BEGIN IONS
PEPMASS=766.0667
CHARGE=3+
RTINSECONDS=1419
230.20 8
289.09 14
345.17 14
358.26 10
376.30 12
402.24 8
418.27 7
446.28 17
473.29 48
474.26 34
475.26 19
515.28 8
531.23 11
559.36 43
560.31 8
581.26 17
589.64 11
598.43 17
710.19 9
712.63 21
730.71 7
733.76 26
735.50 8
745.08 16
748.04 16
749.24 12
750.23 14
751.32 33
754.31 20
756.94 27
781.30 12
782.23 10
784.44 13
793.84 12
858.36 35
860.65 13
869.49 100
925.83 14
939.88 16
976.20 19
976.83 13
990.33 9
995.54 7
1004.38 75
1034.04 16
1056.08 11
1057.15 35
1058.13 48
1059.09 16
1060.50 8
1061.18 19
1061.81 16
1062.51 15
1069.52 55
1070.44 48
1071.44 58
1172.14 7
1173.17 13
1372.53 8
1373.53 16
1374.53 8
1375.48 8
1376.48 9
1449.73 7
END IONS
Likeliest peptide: (tmt)-DTIPQTSEQK(tmt)EYENR
Match confidence: 99%
Other possibilities: none close
Modified residues: a TMT 6/10/11-plex tag on the N-terminus and a TMT 6/10/11-plex tag on K10
Theoretical neutral mass: 2295.1748 Da
Backbone bonds with an ion: 10 of 14
Protein's organism: Homo sapiens
Order not shown by the fragments: P4-Q5, T6-E8, Q9-K10
Labelled peaks: 289.09 (y2); 345.17 (b1); 446.28 (b2); 531.23 (a3); 559.36 (b3); 560.31 (b3 13C); 581.26 (y4); 598.43 (y7^2+); 710.19 (y5); 748.04 (y10-H2O^2+); 756.94 (y10^2+); 784.44 (b5); 793.84 (b10^2+); 858.36 (b11^2+); 860.65 (y12-H2O^2+); 869.49 (y12^2+); 925.83 (y13^2+); 939.88 (b12^2+); 976.83 (y14^2+); 995.54 (b13-H2O^2+); 1004.38 (b13^2+); 1061.81 (b14^2+)

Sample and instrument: The biological material was derived from Homo sapiens. Sample conditions: run type: fraction series; material: hiPSC-derived pancreatic endocrine cells and adult pancreatic islets (mixed in TMT pool); extract: basic pH reversed-phase peptide fraction. The proteins had been digested by trypsin. The spectra come from Orbitrap Fusion, and fragmentation was by CID. Fragment m/z values are accurate only to about 0.5.